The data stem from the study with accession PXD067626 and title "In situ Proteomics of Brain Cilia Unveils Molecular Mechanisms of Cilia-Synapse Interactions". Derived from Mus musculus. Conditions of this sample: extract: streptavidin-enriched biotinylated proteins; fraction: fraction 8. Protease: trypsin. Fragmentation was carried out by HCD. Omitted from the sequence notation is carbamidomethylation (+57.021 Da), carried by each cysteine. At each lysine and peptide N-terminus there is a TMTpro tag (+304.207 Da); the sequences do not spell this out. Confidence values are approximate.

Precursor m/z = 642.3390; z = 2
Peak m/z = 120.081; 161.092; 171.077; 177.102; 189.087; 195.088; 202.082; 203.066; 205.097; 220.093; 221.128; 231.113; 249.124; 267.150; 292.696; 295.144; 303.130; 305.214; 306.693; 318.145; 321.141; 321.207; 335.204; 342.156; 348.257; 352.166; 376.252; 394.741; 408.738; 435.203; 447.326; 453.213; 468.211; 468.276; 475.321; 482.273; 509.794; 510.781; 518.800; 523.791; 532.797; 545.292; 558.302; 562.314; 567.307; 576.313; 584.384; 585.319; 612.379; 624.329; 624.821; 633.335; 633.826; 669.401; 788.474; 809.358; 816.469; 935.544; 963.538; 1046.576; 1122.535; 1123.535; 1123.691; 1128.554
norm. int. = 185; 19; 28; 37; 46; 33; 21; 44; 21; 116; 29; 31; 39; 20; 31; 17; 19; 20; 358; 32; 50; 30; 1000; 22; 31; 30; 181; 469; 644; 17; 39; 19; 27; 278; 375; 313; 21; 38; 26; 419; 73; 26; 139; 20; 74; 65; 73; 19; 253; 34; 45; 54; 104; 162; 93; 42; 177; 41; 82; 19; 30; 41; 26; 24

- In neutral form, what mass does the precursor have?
  It is 1282.663 Da, since (m/z − 1.00728) × 2 gives that value.

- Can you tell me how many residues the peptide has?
  The peptide is 9 residues long.

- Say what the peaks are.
  y2 = 220.093, y3 = 321.141, y4 = 468.211, y7 = 809.358, b1 = 376.252, b2 = 475.321, b3 = 612.379, b4 = 669.401, b4(2+) = 335.204, b5 = 816.469, b5(2+) = 408.738, b6 = 963.538, b6(2+) = 482.273, b7(2+) = 532.797, b8(2+) = 576.313, y2-18 = 202.082, y2-17 = 203.066, y3-18 = 303.130, b7-18 = 1046.576, b7-18(2+) = 523.791, b8-18(2+) = 567.307, a1 = 348.257, a2 = 447.326, a3 = 584.384, a5 = 788.474, a6 = 935.544, p-18(2+) = 633.335, p-17(2+) = 633.826, int(TS-28) = 161.092, int(TS-18) = 171.077, int(GF-28) = 177.102, int(TS) = 189.087, int(HG) = 195.088, int(GF) = 205.097, int(FT-28) = 221.128, int(FT-18) = 231.113, int(FT) = 249.124, int(FF-28) = 267.150, int(FF) = 295.144, int(HGF) = 342.156, int(GFF) = 352.166, int(GFFT) = 453.213, F immonium = 120.081, tag ion = 305.214

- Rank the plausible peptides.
    AVHGFFTSN, 99%